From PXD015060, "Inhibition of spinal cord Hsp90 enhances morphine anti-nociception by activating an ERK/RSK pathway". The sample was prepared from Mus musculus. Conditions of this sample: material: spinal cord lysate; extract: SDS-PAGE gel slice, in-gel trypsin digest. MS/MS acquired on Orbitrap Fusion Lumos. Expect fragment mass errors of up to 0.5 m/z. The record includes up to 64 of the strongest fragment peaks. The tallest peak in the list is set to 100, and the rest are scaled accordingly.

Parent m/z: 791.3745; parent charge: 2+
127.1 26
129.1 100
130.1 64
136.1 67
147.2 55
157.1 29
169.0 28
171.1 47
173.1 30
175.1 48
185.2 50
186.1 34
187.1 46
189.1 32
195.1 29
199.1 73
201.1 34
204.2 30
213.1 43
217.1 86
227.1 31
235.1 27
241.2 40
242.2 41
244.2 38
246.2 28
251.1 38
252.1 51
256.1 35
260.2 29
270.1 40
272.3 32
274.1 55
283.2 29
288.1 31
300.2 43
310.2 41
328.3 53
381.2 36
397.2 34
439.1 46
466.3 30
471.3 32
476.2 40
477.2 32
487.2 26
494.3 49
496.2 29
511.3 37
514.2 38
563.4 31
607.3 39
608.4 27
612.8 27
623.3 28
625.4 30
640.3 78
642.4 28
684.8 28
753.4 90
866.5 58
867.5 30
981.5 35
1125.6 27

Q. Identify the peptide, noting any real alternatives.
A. (-nh3)-QESEGSDLLENHIK (firm, 99%)

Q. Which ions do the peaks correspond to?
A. 129.1 = y1-H2O | 147.2 = y1 | 213.1 = a2 | 241.2 = b2 | 242.2 = y2-H2O | 260.2 = y2 | 300.2 = a3 | 310.2 = b3-H2O | 328.3 = b3 | 397.2 = y3 | 439.1 = b4-H2O | 496.2 = b5-H2O | 511.3 = y4 | 514.2 = b5 | 563.4 = y10 2+ | 623.3 = y5-NH3 | 640.3 = y5 | 753.4 = y6 | 866.5 = y7 | 867.5 = y7 iso1 | 981.5 = y8 | 1125.6 = y10

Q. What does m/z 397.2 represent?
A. The peak at m/z 397.2 belongs to y3, i.e. the last 3 residues (HIK), charge 1+.

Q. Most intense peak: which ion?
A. You are looking at y1-H2O at m/z 129.1, which corresponds to the last residue (K), charge 1+ after loss of water.

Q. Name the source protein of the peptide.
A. Intermembrane lipid transfer protein VPS13C (Vps13c, Q8BX70), residues 3607 to 3620.

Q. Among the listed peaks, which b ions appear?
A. b2, b3 and b5.